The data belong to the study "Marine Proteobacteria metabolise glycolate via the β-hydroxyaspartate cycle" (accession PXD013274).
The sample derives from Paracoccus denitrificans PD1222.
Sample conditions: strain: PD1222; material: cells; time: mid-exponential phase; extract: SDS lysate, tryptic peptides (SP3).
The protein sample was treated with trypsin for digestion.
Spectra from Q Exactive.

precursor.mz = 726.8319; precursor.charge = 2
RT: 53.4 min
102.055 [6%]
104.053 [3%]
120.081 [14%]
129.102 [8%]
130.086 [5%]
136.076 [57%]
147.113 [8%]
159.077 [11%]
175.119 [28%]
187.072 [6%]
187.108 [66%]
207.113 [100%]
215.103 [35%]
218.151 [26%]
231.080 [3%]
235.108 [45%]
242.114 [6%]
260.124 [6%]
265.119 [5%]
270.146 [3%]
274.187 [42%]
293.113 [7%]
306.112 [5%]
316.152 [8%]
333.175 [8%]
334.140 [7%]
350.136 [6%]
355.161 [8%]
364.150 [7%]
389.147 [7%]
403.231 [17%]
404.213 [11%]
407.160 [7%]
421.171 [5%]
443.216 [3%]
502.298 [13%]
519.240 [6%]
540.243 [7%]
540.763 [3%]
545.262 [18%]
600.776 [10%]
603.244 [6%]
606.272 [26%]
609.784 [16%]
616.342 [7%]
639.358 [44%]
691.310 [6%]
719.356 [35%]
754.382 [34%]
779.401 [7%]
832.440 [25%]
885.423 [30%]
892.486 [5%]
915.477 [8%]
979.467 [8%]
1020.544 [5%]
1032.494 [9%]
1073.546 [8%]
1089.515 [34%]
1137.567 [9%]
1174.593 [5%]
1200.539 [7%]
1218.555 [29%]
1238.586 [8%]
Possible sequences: {"AYEGFMDHVEVR": "99%"}
Molecular formula: C64H93N17O20S | Cleavages seen: 11 of 11 | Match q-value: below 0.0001 | Source protein: Methionine--tRNA ligase (metG, A1B3P3) | Location: 444-455 | Organism: Paracoccus denitrificans | Neutral mass: 1451.649 Da
Peak assignments: 175.119 y1; 274.187 y2; 403.231 y3; 502.298 y4; 639.358 y5; 754.382 y6; 885.423 y7; 443.216 y7^2; 1032.494 y8; 1089.515 y9; 545.262 y9^2; 1218.555 y10; 609.784 y10^2; 691.310 y11^2; 235.108 b2; 364.150 b3; 421.171 b4; 1200.539 y10-H2O; 600.776 y10-H2O^2; 207.113 a2; 159.077 internal EG-CO; 187.072 internal EG; 265.119 internal YE-CO; 293.113 internal YE; 334.140 internal EGF; 350.136 internal YEG; 102.055 Imm-E; 104.053 Imm-M; 120.081 Imm-F; 136.076 Imm-Y
Probably mixed in: DVTGTM(ox)ILSDADAK (2+), giving 147.113 y1; 215.103 b2; 218.151 y2; 316.152 b3; 333.175 y3; 404.213 y4; 519.240 y5; 606.272 y6; 719.356 y7; 832.440 y8; 1238.586 y12